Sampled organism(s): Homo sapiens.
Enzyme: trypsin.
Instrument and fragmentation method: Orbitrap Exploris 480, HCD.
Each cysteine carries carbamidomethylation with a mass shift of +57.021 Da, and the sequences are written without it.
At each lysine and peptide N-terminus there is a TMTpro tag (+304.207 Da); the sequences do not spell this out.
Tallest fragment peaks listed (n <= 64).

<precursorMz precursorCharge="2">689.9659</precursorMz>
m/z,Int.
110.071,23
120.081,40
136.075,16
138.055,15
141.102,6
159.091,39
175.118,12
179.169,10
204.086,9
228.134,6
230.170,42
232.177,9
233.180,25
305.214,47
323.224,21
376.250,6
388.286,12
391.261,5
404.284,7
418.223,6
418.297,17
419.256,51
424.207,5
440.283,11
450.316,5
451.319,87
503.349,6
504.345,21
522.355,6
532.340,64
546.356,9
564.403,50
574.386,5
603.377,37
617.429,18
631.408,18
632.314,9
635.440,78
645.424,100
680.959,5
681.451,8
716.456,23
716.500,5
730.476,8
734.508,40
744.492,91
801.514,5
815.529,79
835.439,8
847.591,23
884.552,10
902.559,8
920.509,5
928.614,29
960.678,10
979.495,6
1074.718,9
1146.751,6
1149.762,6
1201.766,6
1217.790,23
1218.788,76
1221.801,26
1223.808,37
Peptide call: NLLVALK
Certainty: confident, 98%
Modified residues: only the fixed ones
Molecular formula: C52[13C]14H117N11[15N]4O15
Mass error: -2.3 ppm
Intensity explained: 54%
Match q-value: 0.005
Species: Homo sapiens
Explained peaks: 451.319 -> y1, 564.403 -> y2, 635.440 -> y3, 734.508 -> y4, 847.591 -> y5, 960.678 -> y6, 419.256 -> b1, 532.340 -> b2, 645.424 -> b3, 744.492 -> b4, 815.529 -> b5, 928.614 -> b6, 716.500 -> y4-H2O, 391.261 -> a1, 504.345 -> a2, 617.429 -> a3, 680.959 -> parent-H2O^2+, 681.451 -> parent-NH3^2+, 305.214 -> tag ion